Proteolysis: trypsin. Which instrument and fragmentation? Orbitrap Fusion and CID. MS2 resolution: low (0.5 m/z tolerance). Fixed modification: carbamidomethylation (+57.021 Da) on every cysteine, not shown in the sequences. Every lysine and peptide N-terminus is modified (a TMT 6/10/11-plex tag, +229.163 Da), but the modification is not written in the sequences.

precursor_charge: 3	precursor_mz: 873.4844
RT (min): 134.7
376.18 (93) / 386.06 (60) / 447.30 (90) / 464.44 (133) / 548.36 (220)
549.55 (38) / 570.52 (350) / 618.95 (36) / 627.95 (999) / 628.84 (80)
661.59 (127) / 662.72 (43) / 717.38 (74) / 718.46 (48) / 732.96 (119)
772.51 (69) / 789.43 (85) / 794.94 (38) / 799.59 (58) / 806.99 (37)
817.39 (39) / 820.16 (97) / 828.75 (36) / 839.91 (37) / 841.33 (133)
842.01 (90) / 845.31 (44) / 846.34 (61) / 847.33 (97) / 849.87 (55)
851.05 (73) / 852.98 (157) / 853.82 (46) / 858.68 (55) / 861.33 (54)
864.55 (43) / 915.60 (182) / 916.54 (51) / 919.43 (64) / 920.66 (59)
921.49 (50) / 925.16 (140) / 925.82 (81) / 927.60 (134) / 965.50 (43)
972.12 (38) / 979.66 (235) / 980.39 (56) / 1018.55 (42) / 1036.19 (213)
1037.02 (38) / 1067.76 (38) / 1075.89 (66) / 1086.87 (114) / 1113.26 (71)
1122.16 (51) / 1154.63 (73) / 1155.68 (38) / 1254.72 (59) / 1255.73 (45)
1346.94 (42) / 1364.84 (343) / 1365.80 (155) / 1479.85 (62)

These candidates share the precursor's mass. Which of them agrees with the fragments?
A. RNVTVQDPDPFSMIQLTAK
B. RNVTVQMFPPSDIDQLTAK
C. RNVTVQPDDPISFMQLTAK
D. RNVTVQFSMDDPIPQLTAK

C

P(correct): 99%
Labelled peaks:
b_9^2+: 627.95
b_8^2+: 570.52
y_10: 1364.84
b_15^2+: 979.66
y_3: 548.36
b_16^2+: 1036.19
b_14^2+: 915.60
y_10 M+1: 1365.80
b_6: 927.60
b_6^2+: 464.44
b_13-H2O^2+ or b_13-NH3^2+: 841.33
y_4: 661.59
b_11^2+: 732.96
b_17^2+: 1086.87
y_1: 376.18
y_2: 447.30
y_5: 789.43
y_8: 1154.63
y_5-NH3: 772.51
y_11: 1479.85
b_9: 1254.72
b_5: 799.59
b_13^2+: 849.87
b_18^2+: 1122.16
b_9 M+1: 1255.73
y_4 M+1: 662.72
y_8 M+1: 1155.68
y_3 M+1: 549.55
y_7: 1067.76